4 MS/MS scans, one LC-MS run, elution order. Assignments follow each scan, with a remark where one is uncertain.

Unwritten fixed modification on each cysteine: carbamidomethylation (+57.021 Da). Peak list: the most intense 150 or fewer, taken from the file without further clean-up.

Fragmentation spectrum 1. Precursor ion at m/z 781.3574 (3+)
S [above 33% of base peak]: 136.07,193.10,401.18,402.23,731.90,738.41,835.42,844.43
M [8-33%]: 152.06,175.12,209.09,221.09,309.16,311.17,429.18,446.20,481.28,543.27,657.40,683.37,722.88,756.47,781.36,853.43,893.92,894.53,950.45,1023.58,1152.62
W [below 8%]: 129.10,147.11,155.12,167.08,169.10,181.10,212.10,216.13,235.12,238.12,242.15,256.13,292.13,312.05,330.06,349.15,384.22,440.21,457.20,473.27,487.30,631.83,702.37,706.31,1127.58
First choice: (-17.03)-QPGYQPPNPHPGPSS(+79.97)PPAAPASK
Conf.: favoured
Alternatives: (-17.03)-QPGYQPPNPHPGPS(+79.97)SPPAAPASK (outside chance)
The peaks do not settle the modification site.
Taxon: Homo sapiens
Fragment ions, taking the likeliest candidate:
  129.10 y1-18
  147.11 y1
  181.10 a2
  209.09 b2
  216.13 y2-18
  238.12 a3
  256.13 int PAS
  309.16 int PPN
  311.17 int AAPA
  349.15 int GYQ
  384.22 y4-18
  401.18 a4
  402.23 y4
  429.18 b4
  446.20 int PGYQ
  473.27 y5
  543.27 int PPNPH
  738.41 y8
  781.36 parent(3+)
  844.43 y18-98(2+)

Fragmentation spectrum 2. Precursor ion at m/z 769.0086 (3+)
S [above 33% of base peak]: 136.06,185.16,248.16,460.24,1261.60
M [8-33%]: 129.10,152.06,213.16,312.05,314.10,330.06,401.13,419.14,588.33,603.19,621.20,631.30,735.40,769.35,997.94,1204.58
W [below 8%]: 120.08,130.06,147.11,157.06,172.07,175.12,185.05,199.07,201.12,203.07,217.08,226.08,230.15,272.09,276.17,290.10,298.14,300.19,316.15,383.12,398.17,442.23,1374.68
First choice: VISDSESDIGGS(+79.97)DVEFKPDTK
Conf.: secure
Backbone bonds with an ion: 7 of 20; Taxon: Homo sapiens
Fragment ions:
  120.08 immonium F
  129.10 y1-18
  147.11 y1
  185.05 int SD-18
  185.16 a2
  199.07 int SE-18
  201.12 int IS
  203.07 int SD
  213.16 b2
  217.08 int SE
  230.15 y2-18
  248.16 y2
  272.09 int SDS-18
  276.17 int FK
  290.10 int SDS
  298.14 int ISD-18
  300.19 b3
  316.15 int ISD
  419.14 int SDSE
  442.23 y4-18
  460.24 y4
  588.33 y5
  735.40 y6
  997.94 y19-98(2+)
  1204.58 y11-98
  1261.60 y12-98
  1374.68 y13-98

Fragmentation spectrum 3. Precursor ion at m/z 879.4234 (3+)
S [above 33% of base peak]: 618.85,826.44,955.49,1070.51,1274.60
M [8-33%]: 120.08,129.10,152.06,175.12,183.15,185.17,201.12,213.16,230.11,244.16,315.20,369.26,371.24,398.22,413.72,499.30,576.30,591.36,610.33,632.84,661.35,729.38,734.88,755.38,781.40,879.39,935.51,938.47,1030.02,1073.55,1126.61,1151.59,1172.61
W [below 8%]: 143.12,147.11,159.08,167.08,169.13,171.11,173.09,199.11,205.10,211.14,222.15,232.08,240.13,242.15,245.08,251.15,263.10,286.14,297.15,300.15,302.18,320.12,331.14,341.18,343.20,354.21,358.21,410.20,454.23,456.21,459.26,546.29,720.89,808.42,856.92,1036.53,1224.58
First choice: VLRPPGGGSNFS(+79.97)LGFDEPTEQPVR
Conf.: probable
Alternatives: VLRPPGGGS(+79.97)NFSLGFDEPTEQPVR (outside chance)
The peaks do not settle the modification site.
Backbone bonds with an ion: 11 of 23; Taxon: Homo sapiens
Fragment ions, taking the likeliest candidate:
  120.08 immonium F
  143.12 int LG-28
  171.11 int LG
  175.12 y1
  185.17 a2
  199.11 int PT
  205.10 int GF
  213.16 b2
  245.08 int DE
  263.10 int FD
  302.18 b6-17(2+)
  320.12 int GFD
  354.21 y3-17
  369.26 b3
  371.24 y3
  413.72 y7(2+)
  454.23 int EQPV
  459.26 b10-18(2+)
  499.30 y4
  576.30 b12-98(2+)
  610.33 y5-18
  632.84 b13-98(2+)
  661.35 b14-98(2+)
  729.38 y6
  734.88 b15-98(2+)
  826.44 y7
  856.92 b17-98(2+)
  935.51 b10
  955.49 y8
  1070.51 y9
  1151.59 b12-98
  1274.60 y11

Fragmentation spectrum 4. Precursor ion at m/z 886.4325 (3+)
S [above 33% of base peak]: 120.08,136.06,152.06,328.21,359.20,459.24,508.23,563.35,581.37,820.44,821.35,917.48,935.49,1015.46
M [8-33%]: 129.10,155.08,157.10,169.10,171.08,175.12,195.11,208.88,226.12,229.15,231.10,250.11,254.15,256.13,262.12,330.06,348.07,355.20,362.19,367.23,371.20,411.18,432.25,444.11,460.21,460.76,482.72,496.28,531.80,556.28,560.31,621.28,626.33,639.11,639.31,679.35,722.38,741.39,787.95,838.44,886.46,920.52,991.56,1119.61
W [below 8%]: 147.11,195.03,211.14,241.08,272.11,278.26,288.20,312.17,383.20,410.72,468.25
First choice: TPGVLLPGAGGAAGFGMTSPPPPTS(+79.97)PSR
Conf.: favoured
Alternatives: TPGVLLPGAGGAAGFGMTSPPPPT(+79.97)SPSR (outside chance)
The peaks do not settle the modification site.
Fragment ions, taking the likeliest candidate:
  120.08 immonium F
  129.10 int GV-28
  155.08 int PG
  157.10 int GV
  175.12 y1
  195.11 int PP
  211.14 int LP
  226.12 int PGA
  254.15 int PGV
  256.13 b3
  262.12 int GFG
  355.20 b4
  359.20 y3
  362.19 y7-98(2+)
  367.23 int PGVL
  410.72 y8-98(2+)
  411.18 y7(2+)
  459.24 y9-98(2+)
  508.23 y9(2+)
  563.35 b6-18
  581.37 b6
  626.33 y6-98
  820.44 y8-98
  821.35 y7
  917.48 y9-98
  920.52 b11
  991.56 b12
  1015.46 y9
  1119.61 b14

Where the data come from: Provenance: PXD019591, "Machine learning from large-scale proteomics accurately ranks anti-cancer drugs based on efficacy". Sampled organism(s): Homo sapiens. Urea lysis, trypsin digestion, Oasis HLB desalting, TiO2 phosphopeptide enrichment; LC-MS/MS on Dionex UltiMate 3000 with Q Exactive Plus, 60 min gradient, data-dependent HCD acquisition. The protein sample was treated with trypsin for digestion. MS instrument: Q Exactive Plus.